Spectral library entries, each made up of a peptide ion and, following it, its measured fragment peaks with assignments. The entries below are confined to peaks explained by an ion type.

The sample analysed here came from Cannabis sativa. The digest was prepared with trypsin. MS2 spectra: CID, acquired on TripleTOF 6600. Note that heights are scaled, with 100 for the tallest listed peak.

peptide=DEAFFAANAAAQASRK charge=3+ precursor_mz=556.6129
(120.083; 20) immonium F
(186.092; 7) internal-AN
(191.117; 11) internal-AF-CO
(217.083; 55) a2+
(219.110; 29) internal-AF
(245.075; 100) b2+
(257.123; 9) internal-AAN
(295.143; 11) internal-FF
(316.116; 32) b3+
(317.114; 7) b3+ M+1
(366.180; 11) internal-AFF
(463.192; 11) b4+
(494.277; 14) y10++
(529.792; 27) y11++
(589.328; 11) y5+
(603.332; 43) y12++
(603.824; 20) y12++ M+1
(660.391; 18) y6+
(668.338; 7) y13-NH3++
(676.864; 29) y13++
(712.385; 11) y14++
(731.401; 18) y7+
(916.481; 18) y9+
(987.536; 20) y10+
(1058.587; 9) y11+
Confidence in the match: very strong